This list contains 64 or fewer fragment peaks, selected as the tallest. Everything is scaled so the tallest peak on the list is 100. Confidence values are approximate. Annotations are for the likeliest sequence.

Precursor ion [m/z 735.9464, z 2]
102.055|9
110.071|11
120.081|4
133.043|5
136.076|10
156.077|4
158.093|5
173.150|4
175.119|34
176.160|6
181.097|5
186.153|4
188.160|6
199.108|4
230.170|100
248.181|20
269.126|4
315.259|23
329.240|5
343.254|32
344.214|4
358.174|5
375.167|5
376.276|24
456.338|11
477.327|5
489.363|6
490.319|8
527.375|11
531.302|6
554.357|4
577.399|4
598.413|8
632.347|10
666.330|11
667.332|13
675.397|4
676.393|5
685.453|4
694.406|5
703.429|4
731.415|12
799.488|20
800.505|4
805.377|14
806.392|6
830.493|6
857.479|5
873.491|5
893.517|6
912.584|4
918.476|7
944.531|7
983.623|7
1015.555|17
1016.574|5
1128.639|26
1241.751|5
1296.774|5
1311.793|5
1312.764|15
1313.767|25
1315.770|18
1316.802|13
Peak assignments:
102.055: immonium E
158.093: y1-NH3
175.119: y1
230.170: tag ion
315.259: a1
343.254: b1
358.174: y3-NH3
456.338: b2
527.375: b3
598.413: b4
685.453: b5
799.488: b6
1015.555: y10
1128.639: y11
1296.774: b11
Proposed peptide: [TMT6plex]-IIAASNIALAER
Confidence: almost certain, 99%
Mods: a TMT 6/10/11-plex tag on the N-terminus
Elemental formula: C62[13C]4H116N17[15N]O19
Theoretical neutral mass: 1469.8769 Da
Precursor error: +0.9 ppm
Share of listed intensity explained: 45%
Bonds covered: 7 of 11
From protein: Inositol monophosphatase 1 (Impa1, P97697)
Residues: 250-261
Residues whose order the peaks leave open: I7-E11

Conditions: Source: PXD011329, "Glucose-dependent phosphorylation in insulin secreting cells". Biological source: Rattus norvegicus. Experimental condition: strain: INS-1E; material: cell lysate; medium: Krebs-Ringer bicarbonate HEPES buffer; multiplexed conditions: high glucose 16.7 mM and low glucose 2.5 mM at 5, 30 and 60 min. Digestion was done with trypsin. These spectra were measured on LTQ Orbitrap Elite.